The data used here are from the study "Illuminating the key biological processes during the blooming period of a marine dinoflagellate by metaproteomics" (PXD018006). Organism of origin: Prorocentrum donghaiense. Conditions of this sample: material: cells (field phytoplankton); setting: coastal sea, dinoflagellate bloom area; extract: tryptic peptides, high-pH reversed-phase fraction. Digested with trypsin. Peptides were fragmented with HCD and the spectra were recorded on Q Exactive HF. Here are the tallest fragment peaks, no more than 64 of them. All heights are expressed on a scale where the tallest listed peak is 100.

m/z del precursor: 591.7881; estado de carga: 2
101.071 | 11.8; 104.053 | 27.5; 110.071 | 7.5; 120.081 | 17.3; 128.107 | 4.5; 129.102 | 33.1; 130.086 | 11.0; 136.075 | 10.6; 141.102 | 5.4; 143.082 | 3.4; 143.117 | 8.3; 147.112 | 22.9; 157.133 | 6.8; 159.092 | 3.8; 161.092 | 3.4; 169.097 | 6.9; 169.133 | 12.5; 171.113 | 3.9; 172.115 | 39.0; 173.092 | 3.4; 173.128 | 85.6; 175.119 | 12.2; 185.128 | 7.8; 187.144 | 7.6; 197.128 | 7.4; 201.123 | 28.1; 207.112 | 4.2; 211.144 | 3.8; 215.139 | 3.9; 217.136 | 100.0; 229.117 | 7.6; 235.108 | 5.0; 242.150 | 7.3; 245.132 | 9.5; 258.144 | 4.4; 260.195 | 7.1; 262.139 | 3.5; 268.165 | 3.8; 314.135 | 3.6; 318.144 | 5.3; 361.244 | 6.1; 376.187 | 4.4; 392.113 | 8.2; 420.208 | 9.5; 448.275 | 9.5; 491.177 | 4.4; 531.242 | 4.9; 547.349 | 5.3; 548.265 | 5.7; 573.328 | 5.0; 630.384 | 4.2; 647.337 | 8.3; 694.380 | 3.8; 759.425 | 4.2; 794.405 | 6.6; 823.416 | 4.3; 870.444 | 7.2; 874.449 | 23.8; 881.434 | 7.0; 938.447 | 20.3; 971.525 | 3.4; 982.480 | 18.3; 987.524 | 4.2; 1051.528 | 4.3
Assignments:
* 147.112 = y1 +K
* 260.195 = y2 +L
* 361.244 = y3 +T
* 448.275 = y4 +S
* 547.349 = y5 +V
* 694.380 = y6 +M(ox)
* 823.416 = y7 +E
* 938.447 = y8 +D
* 1051.528 = y9 +I
* 245.132 = b2 +MI
* 129.102 = y1-H2O
* 130.086 = y1-NH3
* 630.384 = y6-CH4SO
* 759.425 = y7-CH4SO
* 874.449 = y8-CH4SO
* 217.136 = a2
* 392.113 = internal-DEM(ox)
* 491.177 = internal-DEM(ox)V
* 104.053 = Imm-M
Candidate sequences:
  MIDEM(ox)VSTLK | 0.99
PTMs: oxidation on M5
Molecular formula: C49H87N11O18S2
Calculated monoisotopic mass: 1181.5672 Da
Precursor mass error: -4.7 ppm
Explained intensity: 42%
Bond coverage: 9 of 9
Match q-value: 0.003
Protein: Uncharacterized protein (PCOR1329_LOCUS51872, A0ABN9UX88)
Observed mass: 1181.562 Da
Cleavage: one end was not made by the enzyme
Stretches of unproven order: none